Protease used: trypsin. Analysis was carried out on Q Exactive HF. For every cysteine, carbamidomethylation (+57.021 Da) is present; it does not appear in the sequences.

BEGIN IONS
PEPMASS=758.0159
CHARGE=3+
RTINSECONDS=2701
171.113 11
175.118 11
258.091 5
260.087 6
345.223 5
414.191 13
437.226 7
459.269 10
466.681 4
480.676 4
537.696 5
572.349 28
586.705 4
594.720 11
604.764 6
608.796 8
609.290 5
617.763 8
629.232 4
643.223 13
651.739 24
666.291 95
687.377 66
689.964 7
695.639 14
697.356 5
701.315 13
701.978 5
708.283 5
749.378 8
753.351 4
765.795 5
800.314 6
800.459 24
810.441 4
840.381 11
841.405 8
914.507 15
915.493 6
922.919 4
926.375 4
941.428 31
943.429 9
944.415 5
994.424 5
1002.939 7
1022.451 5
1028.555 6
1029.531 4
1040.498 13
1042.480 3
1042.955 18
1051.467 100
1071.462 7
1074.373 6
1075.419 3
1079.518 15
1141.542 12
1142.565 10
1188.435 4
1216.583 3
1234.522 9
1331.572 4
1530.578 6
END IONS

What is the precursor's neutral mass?
Neutral mass: 2271.026 Da; formula: (m/z − 1.00728) × 3.

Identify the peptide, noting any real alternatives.
1. GIPCRPCECNNNIDLNAVR	99%

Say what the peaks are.
y17++ (1051.47); y6+ (687.38); y5+ (572.35); y7+ (800.46); y17-NH3++ (1042.96); y8+ (914.51); internal-PCR (414.19); y17+++ (701.32); b2+ (171.11); y1+ (175.12); y4+ (459.27); y16++ (1002.94); y9+ (1028.56); internal-PCRPCE (800.31); y3+ (345.22); y16-NH3++ (994.42); y15++ (922.92)
Likely co-fragmented peptide: GSDLTVTSDVNYSR/2 at m/z 757.36, with b3+ (260.09); y6+ (753.35); y7+ (840.38); y8+ (941.43); y9+ (1040.50); y10+ (1141.54)